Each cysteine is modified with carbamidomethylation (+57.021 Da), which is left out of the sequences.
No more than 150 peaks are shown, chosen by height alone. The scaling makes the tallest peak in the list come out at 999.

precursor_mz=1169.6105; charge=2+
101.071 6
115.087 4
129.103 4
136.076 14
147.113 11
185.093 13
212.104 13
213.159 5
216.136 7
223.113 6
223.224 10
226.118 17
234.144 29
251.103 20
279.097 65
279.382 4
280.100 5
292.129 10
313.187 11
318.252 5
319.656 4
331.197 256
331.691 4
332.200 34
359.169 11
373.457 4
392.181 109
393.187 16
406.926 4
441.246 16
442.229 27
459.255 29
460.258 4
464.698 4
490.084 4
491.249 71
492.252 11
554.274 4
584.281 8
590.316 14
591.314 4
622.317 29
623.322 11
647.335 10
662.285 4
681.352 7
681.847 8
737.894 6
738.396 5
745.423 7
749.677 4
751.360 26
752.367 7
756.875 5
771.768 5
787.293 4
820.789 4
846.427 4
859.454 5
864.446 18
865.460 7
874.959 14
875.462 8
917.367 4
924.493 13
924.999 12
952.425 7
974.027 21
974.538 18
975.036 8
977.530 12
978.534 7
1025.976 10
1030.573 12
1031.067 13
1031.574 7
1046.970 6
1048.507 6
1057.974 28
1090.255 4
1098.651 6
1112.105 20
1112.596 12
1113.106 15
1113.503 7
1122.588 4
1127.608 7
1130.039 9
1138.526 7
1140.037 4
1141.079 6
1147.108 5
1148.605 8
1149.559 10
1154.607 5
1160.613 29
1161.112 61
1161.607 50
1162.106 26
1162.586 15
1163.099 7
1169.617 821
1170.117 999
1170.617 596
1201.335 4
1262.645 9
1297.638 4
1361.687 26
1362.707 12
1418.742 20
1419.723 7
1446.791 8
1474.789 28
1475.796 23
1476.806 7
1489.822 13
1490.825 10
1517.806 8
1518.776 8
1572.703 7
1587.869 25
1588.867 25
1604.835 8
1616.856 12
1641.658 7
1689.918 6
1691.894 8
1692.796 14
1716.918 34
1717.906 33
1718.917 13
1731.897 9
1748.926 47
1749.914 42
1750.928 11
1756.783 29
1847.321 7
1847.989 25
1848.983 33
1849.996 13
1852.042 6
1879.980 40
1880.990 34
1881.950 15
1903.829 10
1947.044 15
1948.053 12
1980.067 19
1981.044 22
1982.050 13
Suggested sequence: DYIVVGSDSGRIVILEYQPSK
Reliability: 90%
Formula: C105H168N26O34; Calculated mass: 2337.2216 Da; Precursor error: -6.5 ppm; Protein: Splicing factor 3B subunit 3 (SF3B3, Q15393); Order not fixed by the main ion series: S7-D8, S9-R11
Fragment assignments: 147.113 [y1], 234.144 [y2], 331.197 [y3], 459.255 [y4], 622.317 [y5], 751.360 [y6], 864.446 [y7], 977.530 [y8], 1489.822 [y13], 745.423 [y13++], 1691.894 [y15], 1748.926 [y16], 874.959 [y16++], 1847.989 [y17], 924.493 [y17++], 1947.044 [y18], 974.027 [y18++], 1030.573 [y19++], 1112.105 [y20++], 279.097 [b2], 392.181 [b3], 491.249 [b4], 590.316 [b5], 647.335 [b6], 1149.559 [b11], 1262.645 [b12], 1361.687 [b13], 681.352 [b13++], 1474.789 [b14], 737.894 [b14++], 1587.869 [b15], 1716.918 [b16], 1879.980 [b17], 129.103 [y1-H2O], 216.136 [y2-H2O], 313.187 [y3-H2O], 441.246 [y4-H2O], 442.229 [y4-NH3], 846.427 [y7-H2O], 1731.897 [y16-NH3], 251.103 [a2], 1446.791 [a14], 1160.613 [parent-H2O++], 1161.112 [parent-NH3++], 1169.617 [parent++], 185.093 [internal-PS], 213.159 [internal-IV], 226.118 [internal-QP], 292.129 [internal-YQ], 101.071 [immonium Q], 136.076 [immonium Y], 280.100 [b2 M+1], 332.200 [y3 M+1], 393.187 [b3 M+1], 460.258 [y4 M+1], 492.252 [b4 M+1], 591.314 [b5 M+1], 623.322 [y5 M+1], 681.847 [b13++ M+1], 738.396 [b14++ M+1], 752.367 [y6 M+1], 875.462 [y16++ M+1], 924.999 [y17++ M+1], 978.534 [y8 M+1], 1031.067 [y19++ M+1], 1031.574 [y19++ M+2], 1161.607 [parent-NH3++ M+1], 1162.106 [parent-NH3++ M+2], 1170.117 [parent++ M+1], 1170.617 [parent++ M+2], 1475.796 [b14 M+1], 1476.806 [b14 M+2], 1490.825 [y13 M+1], 1588.867 [b15 M+1], 1848.983 [y17 M+1], 1849.996 [y17 M+2], 1880.990 [b17 M+1], 1948.053 [y18 M+1]

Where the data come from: The sample was sourced from Homo sapiens. Proteolysis: trypsin. Precursor fragmentation: HCD.